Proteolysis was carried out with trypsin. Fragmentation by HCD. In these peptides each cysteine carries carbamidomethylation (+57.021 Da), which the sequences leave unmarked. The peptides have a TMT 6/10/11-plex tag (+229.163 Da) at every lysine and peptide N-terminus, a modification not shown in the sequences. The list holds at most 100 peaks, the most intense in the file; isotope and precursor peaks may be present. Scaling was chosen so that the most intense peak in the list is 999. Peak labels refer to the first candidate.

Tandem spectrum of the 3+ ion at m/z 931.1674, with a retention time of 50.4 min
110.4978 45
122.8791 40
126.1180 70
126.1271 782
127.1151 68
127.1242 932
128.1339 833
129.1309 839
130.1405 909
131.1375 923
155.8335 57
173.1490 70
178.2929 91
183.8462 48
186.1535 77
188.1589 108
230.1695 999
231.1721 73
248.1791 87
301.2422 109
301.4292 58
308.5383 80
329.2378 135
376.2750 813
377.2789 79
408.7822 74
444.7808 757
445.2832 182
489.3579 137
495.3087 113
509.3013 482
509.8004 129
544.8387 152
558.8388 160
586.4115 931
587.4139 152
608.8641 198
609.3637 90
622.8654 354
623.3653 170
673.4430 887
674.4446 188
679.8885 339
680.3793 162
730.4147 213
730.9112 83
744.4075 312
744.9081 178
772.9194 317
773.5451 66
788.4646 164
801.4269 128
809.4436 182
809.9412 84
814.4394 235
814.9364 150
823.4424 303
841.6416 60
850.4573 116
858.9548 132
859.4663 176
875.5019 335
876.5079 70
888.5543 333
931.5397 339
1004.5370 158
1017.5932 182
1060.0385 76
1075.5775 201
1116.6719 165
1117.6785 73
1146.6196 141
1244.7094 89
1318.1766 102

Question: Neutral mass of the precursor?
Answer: 2790.480 Da [(m/z − 1.00728) × 3].

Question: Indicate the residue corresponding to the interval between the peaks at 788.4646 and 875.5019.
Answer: The two peaks differ by 87.0373; this matches serine (S), residue mass 87.0320.

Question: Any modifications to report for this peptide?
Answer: Modifications to report: none.

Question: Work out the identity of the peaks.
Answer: 376.2750 y1 +K, 489.3579 y2 +L, 586.4115 y3 +P, 673.4430 y4 +S, 788.4646 y5 +D, 875.5019 y6 +S, 1004.5370 y7 +E, 1075.5775 y8 +A, 1146.6196 y9 +A, 329.2378 b1 +V, 888.5543 b4 +SKD, 444.7808 b4^2, 1017.5932 b5 +E, 509.3013 b5^2, 1116.6719 b6 +V, 558.8388 b6^2, 622.8654 b7^2 +Q, 679.8885 b8^2 +N, 744.4075 b9^2 +E, 772.9194 b10^2 +G, 823.4424 b11^2 +T, 858.9548 b12^2 +A, 1060.0385 b16^2, 814.4394 b11-18^2, 301.2422 a1, 230.1695 intact tag, 126.1180 reporter ion, 126.1271 reporter ion, 127.1242 reporter ion, 128.1339 reporter ion, 129.1309 reporter ion, 130.1405 reporter ion, 131.1375 reporter ion, 231.1721 intact tag 13C, 377.2789 y1 13C, 445.2832 b4^2 13C, 509.8004 b5^2 13C, 587.4139 y3 13C, 623.3653 b7^2 13C, 674.4446 y4 13C, 744.9081 b9^2 13C, 814.9364 b11-18^2 13C, 876.5079 y6 13C, 1117.6785 b6 13C

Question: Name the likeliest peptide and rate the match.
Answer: VSKDEVQNEGTAAESDSPLK, 99%

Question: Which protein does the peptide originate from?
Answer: Cell cycle and apoptosis regulator protein 2 (Ccar2, Q8VDP4, Mus musculus), residues 596 to 615.

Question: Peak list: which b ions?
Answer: b1, b4, b5, b6, b7, b8, b9, b10, b11, b12 and b16.